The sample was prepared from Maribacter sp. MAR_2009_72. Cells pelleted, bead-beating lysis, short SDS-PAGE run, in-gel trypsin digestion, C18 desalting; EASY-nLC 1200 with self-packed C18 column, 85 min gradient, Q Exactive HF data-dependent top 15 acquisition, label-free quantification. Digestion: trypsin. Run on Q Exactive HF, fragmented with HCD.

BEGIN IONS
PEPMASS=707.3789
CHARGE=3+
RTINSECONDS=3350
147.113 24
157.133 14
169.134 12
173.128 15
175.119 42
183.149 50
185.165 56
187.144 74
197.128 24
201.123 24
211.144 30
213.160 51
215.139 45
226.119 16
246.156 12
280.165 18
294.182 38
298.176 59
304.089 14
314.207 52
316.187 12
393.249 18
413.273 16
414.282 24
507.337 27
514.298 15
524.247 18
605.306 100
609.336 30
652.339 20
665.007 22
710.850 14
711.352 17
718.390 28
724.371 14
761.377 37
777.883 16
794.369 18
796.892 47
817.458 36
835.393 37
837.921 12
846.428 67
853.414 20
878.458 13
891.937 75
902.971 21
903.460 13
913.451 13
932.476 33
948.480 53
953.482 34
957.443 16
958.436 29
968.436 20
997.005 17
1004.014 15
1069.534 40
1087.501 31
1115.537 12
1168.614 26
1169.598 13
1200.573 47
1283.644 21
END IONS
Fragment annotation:
175.12: y1
605.31: y5
718.39: y6
817.46: y7
932.48: y8
1069.53: y9
1168.61: y10
1283.64: y11
710.85: y12^2+
761.38: y13^2+
796.89: y14^2+
846.43: y15^2+
902.97: y16^2+
1004.01: y18^2+
215.14: b2
316.19: b3
652.34: b12^2+
837.92: y15-17^2+
197.13: b2-18
298.18: b3-18
187.14: a2
183.15: LP-28 internal
185.17: IV-28 internal
211.14: LP internal
213.16: IV internal
314.21: TIV internal
711.35: y12^2+ isotope
Top hit: ITTIVATHDVHDVLPFADR (confidence 0.99)
Chemical formula: C95H150N26O29; Mass error: +4.1 ppm; Explained intensity: 55%; Bond coverage: 15 of 18; Neutral mass: 2119.115 Da; Order not shown by the fragments: P15-D18